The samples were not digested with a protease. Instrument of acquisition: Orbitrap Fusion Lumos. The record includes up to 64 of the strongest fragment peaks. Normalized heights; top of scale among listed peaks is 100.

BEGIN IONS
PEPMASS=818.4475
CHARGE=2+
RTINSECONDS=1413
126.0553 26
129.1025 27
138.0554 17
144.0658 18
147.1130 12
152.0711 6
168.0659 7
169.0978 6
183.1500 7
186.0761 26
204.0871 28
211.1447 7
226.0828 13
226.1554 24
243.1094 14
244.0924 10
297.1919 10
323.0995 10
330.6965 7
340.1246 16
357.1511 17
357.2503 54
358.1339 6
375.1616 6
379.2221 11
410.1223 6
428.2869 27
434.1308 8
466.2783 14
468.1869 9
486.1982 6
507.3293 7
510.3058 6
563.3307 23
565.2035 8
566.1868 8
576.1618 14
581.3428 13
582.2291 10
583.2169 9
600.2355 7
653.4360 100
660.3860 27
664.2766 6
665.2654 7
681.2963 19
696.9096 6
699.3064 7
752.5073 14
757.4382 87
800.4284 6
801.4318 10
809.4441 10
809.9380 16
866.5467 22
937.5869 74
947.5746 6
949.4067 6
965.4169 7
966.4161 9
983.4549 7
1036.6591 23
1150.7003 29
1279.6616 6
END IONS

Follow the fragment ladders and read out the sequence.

The precursor, m/z 818.4475 with charge state 2+, has neutral mass 1634.880 Da.

y series, C-terminal residue first, counted from water plus a proton (19.018):
y1 147.1130: +128.0952 = K
y3 357.2503: +210.1373 = possibly L/I + P
y4 428.2869: +71.0366 = A
y6 653.4360: +225.1491 = possibly K + P
y7 752.5073: +99.0713 = V
y8 866.5467: +114.0394 = N
y9 937.5869: +71.0402 = A
y10 1036.6591: +99.0722 = V
y11 1150.7003: +114.0412 = N
Difference between MH+ and the last y ion: 485.19 = an open gap

Start at 1.007 (a proton) and follow the b series from the N-terminus:
b2 244.0924: +243.0851 = possibly D + Q, or E + N, or G + W
b3 358.1339: +114.0415 = N
b4 486.1982: +128.0643 = Q
b5 600.2355: +114.0373 = N
b6 699.3064: +99.0709 = V
b? 983.4549: +284.1485 = possibly Q + R

Reading, N- to C-terminus: <243.0851>NQNVANV<225.1491>A<210.1373>K (unresolved stretches are given as masses).

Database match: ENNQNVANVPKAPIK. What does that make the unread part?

EN weighs 243.086, for the gap of 243.0851.
PK weighs 225.148, for the gap of 225.1491.
PI weighs 210.137, for the gap of 210.1373.
The whole peptide comes to 1634.874 Da, against 1634.880 measured.

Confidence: confident
Peak identities: 653.4360 (y6), 937.5869 (y9), 357.2503 (y3), 1150.7003 (y11), 129.1025 (y1-H2O), 428.2869 (y4), 226.1554 (internal PK), 1036.6591 (y10), 866.5467 (y8), 681.2963 (b6-H2O), 357.1511 (internal NNQ), 809.9380 (p-NH3^2+), 340.1246 (b3-H2O), 243.1094 (internal NQ), 752.5073 (y7), 226.0828 (b2-H2O), 147.1130 (y1), 244.0924 (b2), 297.1919 (internal PKA), 582.2291 (b5-H2O), 809.4441 (p-H2O^2+), 468.1869 (b4-H2O), 583.2169 (b5-NH3), 966.4161 (b9-NH3), 507.3293 (internal PKAPI), 183.1500 (internal PI-CO), 983.4549 (b9), 699.3064 (b6), 211.1447 (internal PI), 600.2355 (b5), 486.1982 (b4), 358.1339 (b3), 1279.6616 (b12), 169.0978 (internal AP), 510.3058 (y10-NH3^2+), 696.9096 (y13^2+)